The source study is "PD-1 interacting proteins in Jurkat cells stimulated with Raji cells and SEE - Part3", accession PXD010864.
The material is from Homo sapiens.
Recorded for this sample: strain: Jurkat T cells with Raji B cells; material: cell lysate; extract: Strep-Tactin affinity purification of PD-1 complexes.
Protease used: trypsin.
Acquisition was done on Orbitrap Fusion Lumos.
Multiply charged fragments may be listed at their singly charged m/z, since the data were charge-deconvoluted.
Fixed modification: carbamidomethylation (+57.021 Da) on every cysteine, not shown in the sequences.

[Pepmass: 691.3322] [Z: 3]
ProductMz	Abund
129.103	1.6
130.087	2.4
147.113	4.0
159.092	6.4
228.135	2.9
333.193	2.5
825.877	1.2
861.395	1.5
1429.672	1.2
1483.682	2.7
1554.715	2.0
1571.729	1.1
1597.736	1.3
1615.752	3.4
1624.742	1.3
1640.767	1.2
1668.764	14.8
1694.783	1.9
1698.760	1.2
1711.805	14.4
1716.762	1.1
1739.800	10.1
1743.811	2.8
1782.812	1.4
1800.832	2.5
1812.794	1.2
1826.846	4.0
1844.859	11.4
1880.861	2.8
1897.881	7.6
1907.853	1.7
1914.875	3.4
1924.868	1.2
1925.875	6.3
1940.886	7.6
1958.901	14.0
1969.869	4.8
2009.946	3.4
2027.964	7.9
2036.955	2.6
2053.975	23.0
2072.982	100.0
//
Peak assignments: y1 (147.113) | y2 (333.193) | y13 (1429.672) | y14 (1615.752) | y15 (1743.811) | y16 (1844.859) | y17 (1958.901) | b2 (228.135) | b13 (1483.682) | b14 (1554.715) | b15 (1668.764) | b16 (1739.800) | b17 (1925.875) | y1-H2O (129.103) | y1-NH3 (130.087) | y14-H2O (1597.736) | y16-H2O (1826.846) | y17-H2O (1940.886) | b17-H2O (1907.853) | a15 (1640.767) | a16 (1711.805) | a17 (1897.881) | imm(W) (159.092)
Putative peptide: INTQWLLTSGTTEANAWK + a potassium ion in place of a proton (+37.956 Da) (site open)
How sure: very likely
Protein: Streptavidin (P22629) | Residues: 128-145 | Organism: Streptomyces avidinii | Precursor neutral mass: 2070.975 Da